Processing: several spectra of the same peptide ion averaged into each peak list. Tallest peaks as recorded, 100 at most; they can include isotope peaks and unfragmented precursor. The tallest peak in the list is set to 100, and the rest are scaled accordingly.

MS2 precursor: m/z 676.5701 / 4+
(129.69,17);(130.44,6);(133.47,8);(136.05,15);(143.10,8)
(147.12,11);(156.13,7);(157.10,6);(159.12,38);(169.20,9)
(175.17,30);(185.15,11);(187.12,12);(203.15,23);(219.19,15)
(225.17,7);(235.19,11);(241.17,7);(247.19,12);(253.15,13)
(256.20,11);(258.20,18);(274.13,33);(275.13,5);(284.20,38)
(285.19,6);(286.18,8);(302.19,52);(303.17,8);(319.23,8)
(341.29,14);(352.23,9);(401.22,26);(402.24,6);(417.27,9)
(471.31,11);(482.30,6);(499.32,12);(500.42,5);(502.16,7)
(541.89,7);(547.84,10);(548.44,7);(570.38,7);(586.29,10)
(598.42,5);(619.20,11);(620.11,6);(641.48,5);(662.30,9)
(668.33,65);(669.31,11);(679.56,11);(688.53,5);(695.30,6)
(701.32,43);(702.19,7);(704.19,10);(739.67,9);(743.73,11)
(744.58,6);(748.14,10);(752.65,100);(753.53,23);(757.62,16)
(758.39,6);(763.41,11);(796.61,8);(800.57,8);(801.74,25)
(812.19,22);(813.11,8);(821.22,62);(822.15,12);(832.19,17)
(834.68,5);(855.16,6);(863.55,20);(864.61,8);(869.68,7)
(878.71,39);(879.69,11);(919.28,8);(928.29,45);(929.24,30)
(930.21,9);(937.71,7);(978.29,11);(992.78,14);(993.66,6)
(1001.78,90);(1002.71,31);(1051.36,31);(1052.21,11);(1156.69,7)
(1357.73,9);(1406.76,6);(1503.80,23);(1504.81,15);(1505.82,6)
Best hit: DSVDWVFVDHPSYHRPGNLYGDK - 99%
PTMs: none | Monoisotopic mass: 2702.2514 Da | Intensity explained: 58% | Order not fixed by the main ion series: D1-S2, S12-Y13, H14-R15, P16-L19, G21-D22
Ion assignments: y13(2+) 752.65; y17(2+) 1001.78; y17(3+) 668.33; y14(2+) 821.22; b3 302.19; y16(2+) 928.29; y18(3+) 701.32; y15(2+) 878.71; b3-18 284.20; imm. W 159.12; a3 274.13; y18(2+) 1051.36; a2 175.17; y20(3+) 801.74; y13 1503.80; b2 203.15; y14-18(2+) 812.19; y8 863.55; imm. Y 136.05; y13+i 1504.81; y16(3+) 619.20; b2-18 185.15; y19(3+) 763.41; y1 147.12; y14(3+) 547.84; y15(3+) or b5-17 586.29; y12(2+) 704.19; b4 417.27; y8+i 864.61; y3 319.23; y10 1156.69; y13(3+) 502.16; y12 1406.76; y4 482.30

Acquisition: Source organism: Zea mays. Fragmentation | HCD. The fragment scans are low resolution (about ±0.5 m/z).